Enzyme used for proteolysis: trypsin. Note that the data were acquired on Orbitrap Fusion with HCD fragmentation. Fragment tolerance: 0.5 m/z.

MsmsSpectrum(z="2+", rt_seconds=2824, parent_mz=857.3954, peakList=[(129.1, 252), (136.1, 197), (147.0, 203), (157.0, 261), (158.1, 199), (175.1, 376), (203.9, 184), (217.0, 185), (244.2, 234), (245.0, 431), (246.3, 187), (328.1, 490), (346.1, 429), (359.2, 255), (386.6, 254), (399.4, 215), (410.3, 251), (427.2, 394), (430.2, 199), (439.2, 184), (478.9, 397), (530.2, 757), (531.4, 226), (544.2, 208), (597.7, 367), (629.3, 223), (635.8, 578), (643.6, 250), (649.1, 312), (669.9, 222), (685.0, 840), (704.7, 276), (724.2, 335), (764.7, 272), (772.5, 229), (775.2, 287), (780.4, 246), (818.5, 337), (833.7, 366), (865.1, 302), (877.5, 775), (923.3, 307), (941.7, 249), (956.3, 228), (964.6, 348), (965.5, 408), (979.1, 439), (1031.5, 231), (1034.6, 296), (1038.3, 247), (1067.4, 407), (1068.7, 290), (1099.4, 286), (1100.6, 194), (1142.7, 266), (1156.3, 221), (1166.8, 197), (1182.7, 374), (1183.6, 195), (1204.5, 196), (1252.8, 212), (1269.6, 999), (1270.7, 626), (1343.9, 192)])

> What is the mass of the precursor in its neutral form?
1712.776 Da, found by subtracting 1.00728 from the m/z and multiplying the difference by 2.

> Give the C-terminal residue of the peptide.
R, that is, arginine.

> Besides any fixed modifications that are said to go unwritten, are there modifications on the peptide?
No, there is none to report.

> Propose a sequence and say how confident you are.
DETVSDCSPHIANIGR
Assignment confidence: 99%
Alternative assignments: n/a

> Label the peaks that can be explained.
y1-H2O at 157.0, y1 at 175.1, a2 at 217.0, b2 at 245.0, b3-H2O at 328.1, b3 at 346.1, b4-H2O at 427.2, y8++ at 439.2, y5 at 530.2, y5 iso1 at 531.4, b6-H2O at 629.3, y6 at 643.6, y13++ at 685.0, y7 at 780.4, y8 at 877.5, y9 at 964.6, y10 at 1067.4, y11 at 1182.7, y11 iso1 at 1183.6, y12 at 1269.6, y12 iso1 at 1270.7